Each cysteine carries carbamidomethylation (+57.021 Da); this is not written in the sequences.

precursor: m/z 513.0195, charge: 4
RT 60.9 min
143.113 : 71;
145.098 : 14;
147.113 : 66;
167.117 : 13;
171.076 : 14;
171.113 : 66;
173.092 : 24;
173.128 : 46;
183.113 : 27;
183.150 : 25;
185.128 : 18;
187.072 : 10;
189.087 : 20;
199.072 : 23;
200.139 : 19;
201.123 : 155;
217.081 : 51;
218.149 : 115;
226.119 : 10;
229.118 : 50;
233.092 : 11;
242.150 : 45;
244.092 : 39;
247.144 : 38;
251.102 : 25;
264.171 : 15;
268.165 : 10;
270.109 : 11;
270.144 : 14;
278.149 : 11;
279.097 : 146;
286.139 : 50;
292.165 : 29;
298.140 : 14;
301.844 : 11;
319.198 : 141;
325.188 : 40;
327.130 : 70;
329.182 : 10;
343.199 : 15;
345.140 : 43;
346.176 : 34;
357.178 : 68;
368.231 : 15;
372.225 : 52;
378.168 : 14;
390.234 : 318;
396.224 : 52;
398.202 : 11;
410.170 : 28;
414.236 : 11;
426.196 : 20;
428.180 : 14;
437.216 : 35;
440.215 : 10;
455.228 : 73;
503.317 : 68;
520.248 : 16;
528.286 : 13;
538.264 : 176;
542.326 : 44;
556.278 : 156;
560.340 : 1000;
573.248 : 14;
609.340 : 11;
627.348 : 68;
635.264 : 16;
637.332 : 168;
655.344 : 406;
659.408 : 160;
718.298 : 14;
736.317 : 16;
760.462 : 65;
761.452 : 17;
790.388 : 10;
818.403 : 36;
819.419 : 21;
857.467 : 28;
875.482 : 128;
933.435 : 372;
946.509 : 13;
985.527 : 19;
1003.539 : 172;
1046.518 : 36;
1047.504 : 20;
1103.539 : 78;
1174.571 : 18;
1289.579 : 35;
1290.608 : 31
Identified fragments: int. AT-CO 145.098; y1 147.113; int. LG 171.113; int. AT 173.092; int. IA 185.128; int. AD 187.072; int. DT-CO 189.087; int. DT-H2O 199.072; y2-H2O 200.139; y2-NH3 201.123; int. DT 217.081; y2 218.149; int. DL 229.118; int. LGA 242.150; int. GAD 244.092; int. YD-CO 251.102; a2 264.171; int. YD 279.097; int. DLG 286.139; b2 292.165; y3 319.198; int. GIAT 343.199; int. GADT 345.140; int. DLGA 357.178; y4-H2O 372.225; int. VYD 378.168; y4 390.234; int. YYT-H2O 410.170; int. YYT 428.180; b3-H2O 437.216; b3 455.228; y5 503.317; b4-H2O 538.264; y6-H2O 542.326; b4 556.278; y6 560.340; a5 627.348; b5-H2O 637.332; b5 655.344; y7 659.408; y8 760.462; b6 818.403; y9-H2O 857.467; y9 875.482; b7 933.435; y11-H2O 985.527; y11 1003.539; b8 1046.518; b9 1103.539; b10 1174.571
Rank 1: KYYTVYDLGADTVGIATAK [firm, 99%]
Calculated mass: 2048.0466 Da
Mass error: +1.1 ppm
Matched intensity: 85%
Backbone bonds with an ion: 17 of 18
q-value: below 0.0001
Protein: Peptidase A1 domain-containing protein (SMACR_03712, A0A8S8ZYK3)
Residues: 377-395
Species: Sordaria macrospora

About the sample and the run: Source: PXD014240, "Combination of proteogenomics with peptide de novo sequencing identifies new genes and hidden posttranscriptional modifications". This one is from Sordaria macrospora. Experimental condition: strain: R19027 (wild type); genotype: wild type; genome: PRJNA391581; material: mycelium; time: 7 days; medium: BMM liquid medium; method: trypsin digestion, pH 8. Digestion enzyme: trypsin.